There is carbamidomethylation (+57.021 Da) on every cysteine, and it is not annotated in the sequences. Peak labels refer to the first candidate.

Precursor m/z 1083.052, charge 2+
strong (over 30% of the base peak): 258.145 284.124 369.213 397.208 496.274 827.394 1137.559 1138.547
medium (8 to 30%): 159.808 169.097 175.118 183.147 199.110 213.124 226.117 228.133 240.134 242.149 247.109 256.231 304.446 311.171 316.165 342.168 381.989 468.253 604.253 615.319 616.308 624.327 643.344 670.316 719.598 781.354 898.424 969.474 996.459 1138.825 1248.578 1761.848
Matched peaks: int PA = 169.097 | int QP = 226.117 | int VQ = 228.133 | b3-H2O = 240.134 | b3 = 258.145 | int PAD = 284.124 | int PAAA = 311.171 | int FPA = 316.165 | int PADI = 397.208 | y4 = 468.253 | int PADIV = 496.274 | y5 = 615.319 | b7-H2O = 670.316 | y7 = 827.394 | y8 = 898.424 | y9 = 969.474 | y11 = 1137.559 | y12-NH3 = 1248.578
Leading candidate: SGLFPADIVQPAAAPDFSFSK
Estimated confidence: very likely, 90%
Other contenders: -
Calculated mass: 2164.0841 Da
Explained intensity: 66%
Protein match: Unconventional myosin-XVB (MYO15B, Q96JP2)
Protein positions: 2529-2549
Precursor neutral mass: 2164.089 Da

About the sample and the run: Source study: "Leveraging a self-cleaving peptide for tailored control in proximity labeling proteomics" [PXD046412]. Sample: Homo sapiens. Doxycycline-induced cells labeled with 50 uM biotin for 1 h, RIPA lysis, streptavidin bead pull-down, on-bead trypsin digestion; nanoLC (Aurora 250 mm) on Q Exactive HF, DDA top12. Sample details: material: cells; extract: streptavidin pull-down of biotinylated proteins. The proteins had been digested by trypsin. Data were collected on Q Exactive HF. The software merged each recognised isotope cluster into one peak at charge 1.